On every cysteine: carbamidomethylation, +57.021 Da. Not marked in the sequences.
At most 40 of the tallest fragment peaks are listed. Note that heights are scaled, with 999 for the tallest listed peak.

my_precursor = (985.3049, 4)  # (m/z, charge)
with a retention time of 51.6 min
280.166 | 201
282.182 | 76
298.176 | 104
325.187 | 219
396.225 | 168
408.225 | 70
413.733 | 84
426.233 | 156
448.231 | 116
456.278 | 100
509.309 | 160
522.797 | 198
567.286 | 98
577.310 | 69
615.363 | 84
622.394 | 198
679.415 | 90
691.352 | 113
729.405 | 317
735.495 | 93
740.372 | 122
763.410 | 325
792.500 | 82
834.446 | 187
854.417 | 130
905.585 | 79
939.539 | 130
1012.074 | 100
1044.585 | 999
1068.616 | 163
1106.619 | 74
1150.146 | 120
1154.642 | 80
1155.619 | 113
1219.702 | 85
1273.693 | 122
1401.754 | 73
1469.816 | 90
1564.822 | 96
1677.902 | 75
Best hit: AVPVQALLLNQELLLNPTHQIYPVTQPLAPVHNPIS (prob. 90%)
Formula: C182H293N47O50 | Calculated monoisotopic mass: 3937.1829 Da | Share of listed intensity explained: 66% | Backbone bonds with an ion: 9 of 35 | Protein's organism: Homo sapiens | Stretches of unproven order: A1-L7, N10-Y22, P23-V24, T25-Q26, P27-L28, P30-V31, H32-S36
Explained peaks:
280.166 | 201 unknown
282.182 | 76 internal PLA
298.176 | 104 y3-H2O
325.187 | 219 internal PVQ
396.225 | 168 internal PVQA
408.225 | 70 unknown
413.733 | 84 unknown
426.233 | 156 internal LNPT
448.231 | 116 internal PVHN
456.278 | 100 unknown
509.309 | 160 internal PVQAL
522.797 | 198 y10++
567.286 | 98 y5
577.310 | 69 internal PTHQI
615.363 | 84 internal PLAPVH
622.394 | 198 internal PVQALL
679.415 | 90 b7
691.352 | 113 unknown
729.405 | 317 unknown
735.495 | 93 unknown
740.372 | 122 internal PTHQIY
763.410 | 325 y7
792.500 | 82 b8
834.446 | 187 y8
854.417 | 130 unknown
905.585 | 79 b9
939.539 | 130 unknown
1012.074 | 100 unknown
1044.585 | 999 y10
1068.616 | 163 unknown
1106.619 | 74 unknown
1150.146 | 120 unknown
1154.642 | 80 y11-H2O
1155.619 | 113 y11-NH3
1219.702 | 85 unknown
1273.693 | 122 y12
1401.754 | 73 unknown
1469.816 | 90 y14
1564.822 | 96 unknown
1677.902 | 75 unknown

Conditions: The sample derives from Homo sapiens. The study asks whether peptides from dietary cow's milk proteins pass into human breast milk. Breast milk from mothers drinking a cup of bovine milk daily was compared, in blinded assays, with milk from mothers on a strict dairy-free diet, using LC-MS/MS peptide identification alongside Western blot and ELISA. Conditions of this sample: material: breast milk. MS/MS fragmentation: HCD.